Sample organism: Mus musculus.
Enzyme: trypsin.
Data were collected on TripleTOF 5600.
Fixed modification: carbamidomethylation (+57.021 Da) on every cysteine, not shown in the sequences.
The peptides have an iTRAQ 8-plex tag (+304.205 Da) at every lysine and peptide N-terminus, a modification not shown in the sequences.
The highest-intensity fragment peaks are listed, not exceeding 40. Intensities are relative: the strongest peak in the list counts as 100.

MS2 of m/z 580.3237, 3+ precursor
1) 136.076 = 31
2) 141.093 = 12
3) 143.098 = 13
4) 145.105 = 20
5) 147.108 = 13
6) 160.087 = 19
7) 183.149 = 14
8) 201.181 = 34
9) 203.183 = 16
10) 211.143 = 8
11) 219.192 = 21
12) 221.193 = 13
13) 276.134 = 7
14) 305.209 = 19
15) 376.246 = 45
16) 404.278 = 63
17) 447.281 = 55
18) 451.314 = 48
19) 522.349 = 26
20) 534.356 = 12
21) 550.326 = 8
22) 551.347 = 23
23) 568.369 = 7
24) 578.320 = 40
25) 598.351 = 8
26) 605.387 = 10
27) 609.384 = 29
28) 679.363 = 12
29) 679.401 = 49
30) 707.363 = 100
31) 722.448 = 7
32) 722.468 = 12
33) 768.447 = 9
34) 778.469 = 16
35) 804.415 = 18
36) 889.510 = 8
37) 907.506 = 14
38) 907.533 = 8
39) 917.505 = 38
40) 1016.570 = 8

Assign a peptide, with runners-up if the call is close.
VFQVEYAM(+15.99)K [0.99]

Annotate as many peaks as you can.
136.076	imm(Y)
305.209	intact tag
404.278	b1
451.314	y1
551.347	b2
598.351	y2
605.387	y3-CH4SO
679.401	b3
768.447	y4-CH4SO
778.469	b4
889.510	b5-H2O
907.506	b5
Probable second peptide in the scan: AAMEPIVISAK/3 at m/z 580.01, with b2 447.281, y2 522.349, b3 578.320, y3 609.384, b4 707.363, y4 722.468, b5 804.415, b7 1016.570